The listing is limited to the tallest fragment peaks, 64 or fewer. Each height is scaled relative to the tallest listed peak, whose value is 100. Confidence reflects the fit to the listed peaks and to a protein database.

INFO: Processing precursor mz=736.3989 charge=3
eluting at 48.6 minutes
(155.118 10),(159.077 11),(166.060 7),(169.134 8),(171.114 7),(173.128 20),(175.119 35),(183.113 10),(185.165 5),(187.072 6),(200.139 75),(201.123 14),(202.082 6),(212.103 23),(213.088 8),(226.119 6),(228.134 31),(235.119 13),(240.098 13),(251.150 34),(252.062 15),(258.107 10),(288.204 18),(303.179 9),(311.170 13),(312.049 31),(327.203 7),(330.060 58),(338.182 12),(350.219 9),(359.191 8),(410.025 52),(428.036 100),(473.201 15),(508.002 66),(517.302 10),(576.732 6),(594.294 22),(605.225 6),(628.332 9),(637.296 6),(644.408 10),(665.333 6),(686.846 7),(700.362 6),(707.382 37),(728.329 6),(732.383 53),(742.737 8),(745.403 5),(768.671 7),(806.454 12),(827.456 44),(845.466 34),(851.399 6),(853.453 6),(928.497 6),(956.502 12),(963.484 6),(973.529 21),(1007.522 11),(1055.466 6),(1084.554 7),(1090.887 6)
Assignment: SLHQQLVSNVQQISQQEIK (99%)
Formula: C94H159N29O32 | Calculated mass: 2206.1706 Da | Mass error: +1.9 ppm | Intensity explained: 30% | Backbone bonds with an ion: 10 of 18 | Measured neutral mass: 2206.175 Da | Order not shown by the fragments: S1-L2, S8-N9, V10-Q11, S14-Q15, Q16-K19
What each peak is: 517.302 y(4), 732.383 y(6), 845.466 y(7), 973.529 y(8), 201.123 b(2), 338.182 b(3), 594.294 b(5), 707.382 b(6), 806.454 b(7), 1007.522 b(9), 628.332 y(5)-NH3, 827.456 y(7)-H2O, 956.502 y(8)-NH3, 1084.554 y(9)-NH3, 183.113 b(2)-H2O, 173.128 a(2), 473.201 int(SQQE)

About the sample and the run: The peptides come from proteins digested with trypsin.